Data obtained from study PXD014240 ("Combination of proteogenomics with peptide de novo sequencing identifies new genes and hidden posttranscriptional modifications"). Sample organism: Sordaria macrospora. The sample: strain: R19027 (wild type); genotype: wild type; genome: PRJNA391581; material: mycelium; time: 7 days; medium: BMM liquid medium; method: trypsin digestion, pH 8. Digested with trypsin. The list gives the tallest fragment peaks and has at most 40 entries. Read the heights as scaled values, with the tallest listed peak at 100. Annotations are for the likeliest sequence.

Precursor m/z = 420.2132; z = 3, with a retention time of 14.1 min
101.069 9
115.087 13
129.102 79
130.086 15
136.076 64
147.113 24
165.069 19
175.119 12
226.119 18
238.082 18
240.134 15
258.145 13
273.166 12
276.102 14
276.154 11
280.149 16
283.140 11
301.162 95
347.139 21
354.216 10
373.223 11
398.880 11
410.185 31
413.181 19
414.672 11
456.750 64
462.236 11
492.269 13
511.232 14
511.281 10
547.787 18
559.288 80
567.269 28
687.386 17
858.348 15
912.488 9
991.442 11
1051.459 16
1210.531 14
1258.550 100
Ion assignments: 129.102 is y(1)-H2O | 130.086 is y(1)-NH3 | 147.113 is y(1) | 258.145 is y(2)-H2O | 276.102 is b(2) | 276.154 is y(2) | 280.149 is y(4)^2+ | 283.140 is b(3)-CH4SO | 347.139 is b(3) | 354.216 is int PQK | 398.880 is p-CH4SO^3+ | 413.181 is int PWE | 456.750 is y(7)^2+ | 462.236 is y(3) | 492.269 is y(8)^2+ | 547.787 is y(9)-NH3^2+ | 559.288 is y(4) | 687.386 is y(5) | 912.488 is y(7)
Suggested sequence: M(+15.99)QAPQKPWEK
Conf.: very high, 99%
Runners-up: none in contention
Mass error: +0.1 ppm
Intensity explained: 46%
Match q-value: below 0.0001
Source protein: Uncharacterized protein (SMACR_02451, A0A8S8ZND1)
Taxon: Sordaria macrospora